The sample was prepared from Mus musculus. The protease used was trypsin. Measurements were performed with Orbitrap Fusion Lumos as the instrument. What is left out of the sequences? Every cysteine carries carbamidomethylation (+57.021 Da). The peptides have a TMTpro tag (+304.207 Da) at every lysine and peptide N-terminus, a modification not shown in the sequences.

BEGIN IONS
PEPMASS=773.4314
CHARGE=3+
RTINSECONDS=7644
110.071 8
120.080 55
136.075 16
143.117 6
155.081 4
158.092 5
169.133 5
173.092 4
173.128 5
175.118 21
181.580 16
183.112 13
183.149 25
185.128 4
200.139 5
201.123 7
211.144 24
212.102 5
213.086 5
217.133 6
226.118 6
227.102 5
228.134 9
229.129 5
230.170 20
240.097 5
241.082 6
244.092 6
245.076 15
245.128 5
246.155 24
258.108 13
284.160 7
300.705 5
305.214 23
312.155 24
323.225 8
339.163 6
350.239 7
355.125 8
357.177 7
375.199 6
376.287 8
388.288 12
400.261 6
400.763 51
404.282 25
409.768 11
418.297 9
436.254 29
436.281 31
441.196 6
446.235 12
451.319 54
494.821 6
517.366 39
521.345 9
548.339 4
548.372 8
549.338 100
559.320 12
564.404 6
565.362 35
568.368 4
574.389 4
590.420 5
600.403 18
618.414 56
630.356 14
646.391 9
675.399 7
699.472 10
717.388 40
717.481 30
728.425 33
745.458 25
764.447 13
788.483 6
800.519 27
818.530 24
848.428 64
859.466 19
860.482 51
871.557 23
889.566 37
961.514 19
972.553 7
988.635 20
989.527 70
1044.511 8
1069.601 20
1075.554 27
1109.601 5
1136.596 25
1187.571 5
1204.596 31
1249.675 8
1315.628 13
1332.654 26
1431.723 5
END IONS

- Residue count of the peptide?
  Number of residues: 14.

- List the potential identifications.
    MLPVDEFLPIMYNK: secure, 99%

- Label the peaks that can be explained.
  451.319 y(1) | 565.362 y(2) | 728.425 y(3) | 859.466 y(4) | 972.553 y(5) | 1069.601 y(6) | 436.254 b(1) | 549.338 b(2) | 646.391 b(3) | 745.458 b(4) | 860.482 b(5) | 989.527 b(6) | 1136.596 b(7) | 1249.675 b(8) | 548.339 y(2)-NH3 | 521.345 a(2) | 312.155 PVD internal | 441.196 PVDE internal | 120.080 F immonium | 136.075 Y immonium | 305.214 tag ion

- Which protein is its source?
  Procollagen galactosyltransferase 2 (Colgalt2, Q6NVG7), residues 518 to 531.